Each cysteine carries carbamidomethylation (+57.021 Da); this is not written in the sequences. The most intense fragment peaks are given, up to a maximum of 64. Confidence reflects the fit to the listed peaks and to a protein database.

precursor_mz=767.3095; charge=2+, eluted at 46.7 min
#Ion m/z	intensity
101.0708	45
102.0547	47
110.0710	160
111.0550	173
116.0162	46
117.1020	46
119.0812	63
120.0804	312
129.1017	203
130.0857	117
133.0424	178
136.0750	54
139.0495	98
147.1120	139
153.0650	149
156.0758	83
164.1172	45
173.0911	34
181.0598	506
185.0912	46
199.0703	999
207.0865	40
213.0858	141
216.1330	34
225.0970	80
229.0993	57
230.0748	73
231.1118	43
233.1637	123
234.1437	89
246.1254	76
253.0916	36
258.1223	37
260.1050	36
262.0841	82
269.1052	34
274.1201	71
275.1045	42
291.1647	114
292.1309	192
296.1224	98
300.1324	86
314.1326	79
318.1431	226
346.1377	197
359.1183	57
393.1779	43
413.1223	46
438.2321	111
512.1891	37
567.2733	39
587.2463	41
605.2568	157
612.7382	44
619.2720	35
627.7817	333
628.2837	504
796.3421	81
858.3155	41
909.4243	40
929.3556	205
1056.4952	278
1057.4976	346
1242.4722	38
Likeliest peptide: VCDHMTNAPDTCI
ID confidence: high, 90%
Alternative assignments: none found
Modified residues: only the fixed ones
Formula: C60H96N18O23S3
Theoretical neutral mass: 1532.6058 Da
Intensity explained: 15%
Bond coverage: 6 of 12
Residues whose order the peaks leave open: V1-C2, D3-H4, M5-N7, P9-D10, C12-I13
What each peak is:
- y2, 292.1309
- y3, 393.1779
- y5, 605.2568
- b2, 260.1050
- b4, 512.1891
- b7, 858.3155
- b8, 929.3556
- b11, 1242.4722
- y2-H2O, 274.1201
- y5-H2O, 587.2463
- b11-H2O 2+, 612.7382
- Imm-H, 110.0710
- Imm-C(cam), 133.0424

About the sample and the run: Taxonomy: Brugia malayi. Sample details: material: microfilariae; time: microfilariae; treatment: PNGase F deglycosylation in 18O water; extract: total tryptic peptides (no enrichment). The peptides result from digestion with trypsin. Measured on Q Exactive (HCD).